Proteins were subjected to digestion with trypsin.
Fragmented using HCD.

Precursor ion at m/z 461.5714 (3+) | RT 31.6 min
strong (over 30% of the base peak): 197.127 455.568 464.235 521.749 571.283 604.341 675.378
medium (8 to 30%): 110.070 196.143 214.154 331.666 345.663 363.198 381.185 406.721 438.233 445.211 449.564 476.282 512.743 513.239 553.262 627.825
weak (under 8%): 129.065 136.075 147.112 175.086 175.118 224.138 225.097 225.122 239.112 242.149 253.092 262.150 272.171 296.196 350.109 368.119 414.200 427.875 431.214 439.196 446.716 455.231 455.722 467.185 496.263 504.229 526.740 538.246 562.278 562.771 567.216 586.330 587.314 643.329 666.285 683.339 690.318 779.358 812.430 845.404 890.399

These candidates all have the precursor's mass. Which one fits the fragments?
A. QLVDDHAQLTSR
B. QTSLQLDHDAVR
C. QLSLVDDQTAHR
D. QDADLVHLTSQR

A
Matched b and y ions: 12 for A, 2 for B, 4 for C and 4 for D.

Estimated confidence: 99%
Peak identities:
* 110.070 = imm(H)
* 175.118 = y1+
* 214.154 = a2+
* 224.138 = b2-H2O+
* 225.097 = internal DH-CO
* 225.122 = b2-NH3+
* 242.149 = b2+
* 253.092 = internal DH
* 262.150 = y2+
* 345.663 = b6-H2O++
* 363.198 = y3+
* 368.119 = internal DDH
* 381.185 = b7-H2O++
* 406.721 = y7++
* 438.233 = b4-H2O+
* 445.211 = b8-H2O++
* 455.231 = y8-H2O++
* 455.568 = precursor-H2O+++
* 455.722 = y8-NH3++
* 464.235 = y8++
* 467.185 = internal VDDH
* 476.282 = y4+
* 512.743 = y9-H2O++
* 513.239 = y9-NH3++
* 521.749 = y9++
* 553.262 = b5-H2O+
* 562.278 = y10-H2O++
* 562.771 = y10-NH3++
* 586.330 = y5-H2O+
* 587.314 = y5-NH3+
* 604.341 = y5+
* 627.825 = y11++
* 675.378 = y6+
* 690.318 = b6-H2O+
* 812.430 = y7+
* 890.399 = b8-NH3+